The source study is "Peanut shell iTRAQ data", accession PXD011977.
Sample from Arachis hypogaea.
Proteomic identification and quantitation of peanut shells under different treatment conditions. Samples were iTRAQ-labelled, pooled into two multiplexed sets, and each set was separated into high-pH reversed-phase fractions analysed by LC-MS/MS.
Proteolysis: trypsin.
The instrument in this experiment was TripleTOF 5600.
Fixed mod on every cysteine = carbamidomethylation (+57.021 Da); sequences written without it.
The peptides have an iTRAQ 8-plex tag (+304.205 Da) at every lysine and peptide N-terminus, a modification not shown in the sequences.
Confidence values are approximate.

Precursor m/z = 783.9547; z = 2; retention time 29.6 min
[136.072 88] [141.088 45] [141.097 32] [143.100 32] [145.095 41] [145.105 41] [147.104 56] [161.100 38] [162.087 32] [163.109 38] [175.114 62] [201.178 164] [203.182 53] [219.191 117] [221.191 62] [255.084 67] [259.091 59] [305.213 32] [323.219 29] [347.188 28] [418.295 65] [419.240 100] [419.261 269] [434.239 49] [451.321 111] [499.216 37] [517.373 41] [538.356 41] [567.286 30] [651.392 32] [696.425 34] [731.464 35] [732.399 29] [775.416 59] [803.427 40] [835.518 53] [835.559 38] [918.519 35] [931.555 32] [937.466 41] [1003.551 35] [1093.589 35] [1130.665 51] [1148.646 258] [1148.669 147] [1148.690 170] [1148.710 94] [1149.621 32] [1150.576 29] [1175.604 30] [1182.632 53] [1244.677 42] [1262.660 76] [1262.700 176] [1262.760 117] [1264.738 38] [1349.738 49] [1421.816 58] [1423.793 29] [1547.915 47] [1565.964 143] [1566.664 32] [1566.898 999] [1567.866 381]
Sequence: NPSEAISILYR
Assignment confidence: 0.90
PTMs: only the fixed ones | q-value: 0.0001 | Protein match: PCI domain-containing protein (Ahy_A10g047213, A0A445B200) | Species: Arachis hypogaea | Measured neutral mass: 1565.895 Da | Order taken from the database: P2-E4, I8-R11
Fragment ions: {"1566.90": "precursor", "419.26": "b1", "1148.65": "y10", "835.52": "y7", "803.43": "b5", "1003.55": "b7", "651.39": "y5", "732.40": "b4"}